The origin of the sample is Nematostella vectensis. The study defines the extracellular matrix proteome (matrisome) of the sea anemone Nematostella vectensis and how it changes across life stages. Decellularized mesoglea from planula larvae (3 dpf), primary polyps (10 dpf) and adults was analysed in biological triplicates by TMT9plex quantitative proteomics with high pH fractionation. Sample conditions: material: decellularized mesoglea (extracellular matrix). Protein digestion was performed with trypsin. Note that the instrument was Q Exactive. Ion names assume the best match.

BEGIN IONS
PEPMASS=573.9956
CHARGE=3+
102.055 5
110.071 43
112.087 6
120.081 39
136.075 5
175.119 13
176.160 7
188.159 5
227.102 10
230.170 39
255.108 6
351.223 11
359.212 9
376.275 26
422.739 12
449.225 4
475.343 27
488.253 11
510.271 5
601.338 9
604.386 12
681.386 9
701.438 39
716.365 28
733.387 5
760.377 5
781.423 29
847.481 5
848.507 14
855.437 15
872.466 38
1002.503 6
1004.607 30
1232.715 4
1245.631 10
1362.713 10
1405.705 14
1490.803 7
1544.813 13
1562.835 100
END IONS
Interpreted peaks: y1+ 376.275, y2+ 475.343, y3+ 604.386, y4+ 701.438, y4++ 351.223, y5+ 848.507, y6+ 1004.607, y8+ 1232.715, y9++ 681.386, b1+ 359.212, b2+ 488.253, b3+ 601.338, b4+ 716.365, b5+ 872.466, b6++ 510.271, b8+ 1245.631, b5-NH3+ 855.437, b6-NH3+ 1002.503, int(PE) 227.102, Imm-E 102.055, Imm-R-NH3 112.087, Imm-F 120.081, whole tag 230.170
Proposed peptide: [+229.1629]-EELDRFPEVK[+229.1629] - confident, 99%
Calculated monoisotopic mass: 1718.9609 Da
Organism: Nematostella vectensis
Neutral mass: 1718.965 Da
Order taken from the database: none